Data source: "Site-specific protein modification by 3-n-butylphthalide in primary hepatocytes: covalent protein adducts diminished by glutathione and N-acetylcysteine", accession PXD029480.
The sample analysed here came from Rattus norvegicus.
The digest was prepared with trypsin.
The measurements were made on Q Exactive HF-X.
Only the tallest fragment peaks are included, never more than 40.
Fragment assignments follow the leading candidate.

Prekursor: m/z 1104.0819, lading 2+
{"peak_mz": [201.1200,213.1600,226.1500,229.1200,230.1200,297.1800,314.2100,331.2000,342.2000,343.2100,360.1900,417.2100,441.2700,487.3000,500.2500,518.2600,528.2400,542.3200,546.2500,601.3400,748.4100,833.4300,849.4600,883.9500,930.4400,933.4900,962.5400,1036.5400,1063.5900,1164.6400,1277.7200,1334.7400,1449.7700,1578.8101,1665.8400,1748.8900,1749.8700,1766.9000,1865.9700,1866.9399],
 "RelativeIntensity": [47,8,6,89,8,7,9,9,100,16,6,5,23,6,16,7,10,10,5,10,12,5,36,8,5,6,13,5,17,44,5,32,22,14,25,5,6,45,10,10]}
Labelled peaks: [(201.12, "a2"), (213.16, "LV internal"), (229.12, "b2"), (314.21, "a3"), (331.20, "y3"), (342.20, "b3"), (441.27, "b4"), (487.30, "y4"), (542.32, "b5"), (601.34, "y5"), (748.41, "y6"), (833.43, "y15(2+)"), (849.46, "y7"), (883.95, "y16(2+)"), (930.44, "b9"), (933.49, "y17(2+)"), (962.54, "y8"), (1063.59, "y9"), (1164.64, "y10"), (1277.72, "y11"), (1334.74, "y12"), (1449.77, "y13"), (1578.81, "y14"), (1665.84, "y15"), (1748.89, "y16-H2O"), (1749.87, "y16-NH3"), (1766.90, "y16"), (1865.97, "y17")]
Match: DILVTSEDGITTITFNRPSK (prob. 99%)
PTMs: none
Molecular formula: C96H159N25O34
Calculated mass: 2206.1481 Da
Precursor mass error: +0.5 ppm
Matched intensity: 86%
Backbone bonds with an ion: 16 of 19
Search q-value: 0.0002
Measured neutral mass: 2206.149 Da
Order not fixed by the main ion series: D1-I2, P18-K20